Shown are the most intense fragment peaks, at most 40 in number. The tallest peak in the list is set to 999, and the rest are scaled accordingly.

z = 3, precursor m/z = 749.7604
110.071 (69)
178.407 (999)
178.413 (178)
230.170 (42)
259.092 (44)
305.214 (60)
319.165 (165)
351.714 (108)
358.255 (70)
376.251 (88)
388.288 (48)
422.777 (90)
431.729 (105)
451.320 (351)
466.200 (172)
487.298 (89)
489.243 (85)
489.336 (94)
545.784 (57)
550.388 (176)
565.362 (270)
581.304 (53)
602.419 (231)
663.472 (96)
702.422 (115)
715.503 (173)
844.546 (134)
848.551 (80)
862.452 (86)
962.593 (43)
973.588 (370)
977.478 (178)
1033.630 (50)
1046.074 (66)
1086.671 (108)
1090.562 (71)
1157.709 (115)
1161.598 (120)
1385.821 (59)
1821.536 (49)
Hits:
1. [+304.2071]-ALILEEIAIDC[+57.0215]HNK[+304.2071] [99%]
Modifications: a TMTpro tag on the N-terminus, carbamidomethylation on C11 and a TMTpro tag on K14
Chemical formula: C87[13C]14H169N21[15N]4O29S
Theoretical neutral mass: 2246.2590 Da
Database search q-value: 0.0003
Order taken from the database: none
Fragment ions: H immonium 110.071 | internal EE 259.092 | intact tag 305.214 | y3(2+) 351.714 | b1 376.251 | y4(2+) 431.729 | y1 451.320 | y5(2+) 489.243 | b2 489.336 | y6(2+) 545.784 | y2 565.362 | y7(2+) 581.304 | b3 602.419 | y3 702.422 | b4 715.503 | b5 844.546 | y4 862.452 | b6 973.588 | y5 977.478 | b7 1086.671 | y6 1090.562 | b8 1157.709 | y7 1161.598 | b10 1385.821

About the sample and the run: Sample origin: Homo sapiens. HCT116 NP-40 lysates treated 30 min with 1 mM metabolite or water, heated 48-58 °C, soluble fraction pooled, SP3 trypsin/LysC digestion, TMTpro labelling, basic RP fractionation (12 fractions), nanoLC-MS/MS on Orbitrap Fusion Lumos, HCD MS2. The sample: strain: HCT116; material: cell lysate; extract: soluble fraction after 48-58 °C heat gradient; multiplexed treatments: water control, O-acetyl-ADP-ribose, ADP-ribose, nicotinamide, NAD, AMP (1 mM each). Proteins were proteolysed with trypsin. Spectra were acquired by HCD fragmentation; the instrument was Orbitrap Fusion Lumos.